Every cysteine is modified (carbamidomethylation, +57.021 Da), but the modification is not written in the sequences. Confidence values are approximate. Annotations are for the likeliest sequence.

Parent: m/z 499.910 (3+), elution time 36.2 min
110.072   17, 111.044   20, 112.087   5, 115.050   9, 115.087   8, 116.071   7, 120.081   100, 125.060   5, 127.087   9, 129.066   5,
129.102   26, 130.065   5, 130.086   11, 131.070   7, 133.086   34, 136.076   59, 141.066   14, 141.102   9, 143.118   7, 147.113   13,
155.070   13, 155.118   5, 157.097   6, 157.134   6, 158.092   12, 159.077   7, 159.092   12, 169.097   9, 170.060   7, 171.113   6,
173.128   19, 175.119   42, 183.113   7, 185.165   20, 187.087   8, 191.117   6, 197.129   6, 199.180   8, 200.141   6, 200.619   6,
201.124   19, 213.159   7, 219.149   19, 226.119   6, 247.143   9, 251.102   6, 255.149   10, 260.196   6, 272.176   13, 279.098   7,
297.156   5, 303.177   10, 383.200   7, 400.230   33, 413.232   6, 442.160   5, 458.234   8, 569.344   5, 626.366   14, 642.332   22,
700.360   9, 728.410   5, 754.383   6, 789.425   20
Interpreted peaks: 120.081 [imm F], 175.119 [y1], 400.230 [y4], 642.332 [y7], 219.149 [a2], 158.092 [y1-NH3], 303.177 [y3], 247.143 [b2], 383.200 [y4-NH3], 200.619 [y4²⁺], 226.119 [internal PAG], 112.087 [imm R-NH3], 297.156 [internal QPA]
Peptide matches:
1. VFFDM(+15.99)TVGGQPAGR: 90%
Mods: oxidation on M5 | Chemical formula: C66H100N18O20S | Bond coverage: 5 of 13 | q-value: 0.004 | Neutral mass: 1496.708 Da | Order not fixed by the main ion series: V1-F2, F3-V7, G8-Q10, A12-G13

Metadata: Digest: trypsin. Fragmentation was done with HCD.